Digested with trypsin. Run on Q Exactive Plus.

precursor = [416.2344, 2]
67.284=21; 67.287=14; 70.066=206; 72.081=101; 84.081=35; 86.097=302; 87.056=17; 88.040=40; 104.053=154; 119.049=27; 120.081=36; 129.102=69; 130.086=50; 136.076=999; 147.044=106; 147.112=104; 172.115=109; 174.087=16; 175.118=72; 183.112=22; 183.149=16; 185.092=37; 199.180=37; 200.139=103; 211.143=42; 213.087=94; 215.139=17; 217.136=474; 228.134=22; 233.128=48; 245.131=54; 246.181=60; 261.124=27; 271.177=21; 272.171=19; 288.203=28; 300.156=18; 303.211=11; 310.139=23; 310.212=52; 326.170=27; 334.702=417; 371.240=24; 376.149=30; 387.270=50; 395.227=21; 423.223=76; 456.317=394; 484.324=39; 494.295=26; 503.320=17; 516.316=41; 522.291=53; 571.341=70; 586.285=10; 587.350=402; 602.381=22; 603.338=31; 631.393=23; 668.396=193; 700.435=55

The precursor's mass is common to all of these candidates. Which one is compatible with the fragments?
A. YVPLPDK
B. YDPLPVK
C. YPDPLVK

Select C (YPDPLVK). b and y ions that find a matching peak: 3 for A, 7 for B and 9 for C.

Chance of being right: 99%
Annotated peaks: [(136.076, "imm. Y"), (334.702, "y(6)²⁺"), (456.317, "y(4)"), (86.097, "imm. L/I"), (70.066, "imm. P"), (668.396, "y(6)"), (147.112, "y(1)"), (72.081, "imm. V"), (213.087, "int(PD)"), (423.223, "int(PDPL)"), (571.341, "y(5)"), (129.102, "y(1)-H2O"), (246.181, "y(2)"), (522.291, "int(PDPLV)"), (310.212, "int(PLV)"), (130.086, "y(1)-NH3"), (233.128, "a(2)"), (211.143, "int(PL)"), (88.040, "imm. D"), (185.092, "int(PD-CO)"), (84.081, "imm. K-NH3"), (376.149, "b(3)"), (261.124, "b(2)"), (326.170, "int(DPL)"), (310.139, "int(PDP)"), (183.149, "int(PL-CO)"), (586.285, "b(5)")]